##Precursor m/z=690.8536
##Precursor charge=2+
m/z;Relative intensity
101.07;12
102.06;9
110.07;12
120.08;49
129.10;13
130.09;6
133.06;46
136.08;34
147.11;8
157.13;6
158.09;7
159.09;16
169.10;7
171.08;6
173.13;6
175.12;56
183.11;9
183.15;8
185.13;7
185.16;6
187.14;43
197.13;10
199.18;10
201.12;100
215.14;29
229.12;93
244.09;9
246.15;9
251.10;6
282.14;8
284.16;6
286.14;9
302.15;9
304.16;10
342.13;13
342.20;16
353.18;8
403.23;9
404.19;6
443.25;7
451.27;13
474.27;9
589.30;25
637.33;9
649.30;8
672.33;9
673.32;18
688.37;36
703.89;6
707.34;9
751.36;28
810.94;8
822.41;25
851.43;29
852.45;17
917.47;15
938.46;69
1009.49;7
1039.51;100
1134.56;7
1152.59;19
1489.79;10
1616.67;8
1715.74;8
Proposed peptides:
1. DLLTSYVE(+57.02)VER (very likely, 90%)
Modified residues: carbamidomethylation on E8
Formula: C60H97N15O22
Calculated monoisotopic mass: 1379.6933 Da
Share of listed intensity explained: 57%
Bonds covered: 9 of 10
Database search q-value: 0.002
Protein match: Biotin carboxylase (SMACR_09567, A0A8S8ZG96)
Location: 922-932
Species: Sordaria macrospora
Neutral mass: 1379.693 Da
Residues whose order the peaks leave open: D1-L2
Assignments:
- a2, 201.12
- y8, 1039.51
- b2, 229.12
- y7, 938.46
- y1, 175.12
- LT-28 internal, 187.14
- y5, 688.37
- imm Y, 136.08
- y6, 851.43
- LT internal, 215.14
- y4, 589.30
- y9, 1152.59
- b3, 342.20
- y2, 304.16
- LT-18 internal, 197.13
- y3, 403.23
- imm E, 102.06
- y1-17, 158.09
- b4, 443.25
- SY internal, 251.10

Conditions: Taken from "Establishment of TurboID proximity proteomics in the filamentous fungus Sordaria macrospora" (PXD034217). Organism(s): Sordaria macrospora. Conditions of this sample: material: mycelium; medium: Sordaria Westergaard's medium with 50 nM biotin and 40 mg/L arginine; time: 4 days growth; treatment: biotin boost 10 µM, 30 min; extract: biotin affinity purification (Strep-Tactin). Proteins were proteolysed with trypsin. The instrument was Q Exactive HF. These are deconvoluted peaks, so an ion of higher charge, the precursor included, can appear at its 1+ m/z.